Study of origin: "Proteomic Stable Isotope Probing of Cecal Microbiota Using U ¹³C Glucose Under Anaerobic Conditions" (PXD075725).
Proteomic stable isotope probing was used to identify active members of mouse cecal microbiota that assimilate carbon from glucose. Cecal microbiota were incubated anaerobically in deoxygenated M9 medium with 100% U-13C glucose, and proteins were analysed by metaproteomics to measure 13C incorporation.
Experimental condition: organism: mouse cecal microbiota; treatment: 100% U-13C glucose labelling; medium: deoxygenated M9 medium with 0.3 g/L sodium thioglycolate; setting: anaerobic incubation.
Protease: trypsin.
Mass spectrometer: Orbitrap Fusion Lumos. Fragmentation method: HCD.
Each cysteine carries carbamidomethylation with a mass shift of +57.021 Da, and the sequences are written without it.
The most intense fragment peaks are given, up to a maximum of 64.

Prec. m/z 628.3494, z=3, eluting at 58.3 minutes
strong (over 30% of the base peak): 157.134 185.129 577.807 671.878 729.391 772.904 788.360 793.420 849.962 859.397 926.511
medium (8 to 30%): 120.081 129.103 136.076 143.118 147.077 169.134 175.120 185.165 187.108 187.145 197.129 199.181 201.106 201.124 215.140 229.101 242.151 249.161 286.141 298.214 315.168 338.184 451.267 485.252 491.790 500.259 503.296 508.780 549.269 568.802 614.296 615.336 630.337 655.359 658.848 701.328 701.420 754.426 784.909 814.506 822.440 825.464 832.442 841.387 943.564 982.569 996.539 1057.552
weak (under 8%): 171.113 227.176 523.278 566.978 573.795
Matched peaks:
175.120,y1
503.296,y5
451.267,y8++
508.780,y9++
615.336,y11++
671.878,y12++
729.391,y13++
793.420,y14++
849.962,y15++
566.978,y15+++
185.129,b2
298.214,b3
784.909,y14-NH3++
157.134,a2
Ranking:
#1 ALLQDLNVDRIEVASAR 0.99
Elemental formula: C80H139N25O27
Precursor mass error: -0.5 ppm
Matched intensity: 35%
Looks chimeric with: VPMTAVGFLYR, 2+, precursor 627.34. Ions: b2 197.129, y2 338.184, b5 500.259, y5 655.359, y6 754.426, y7 825.464, y8 926.511, y9 1057.552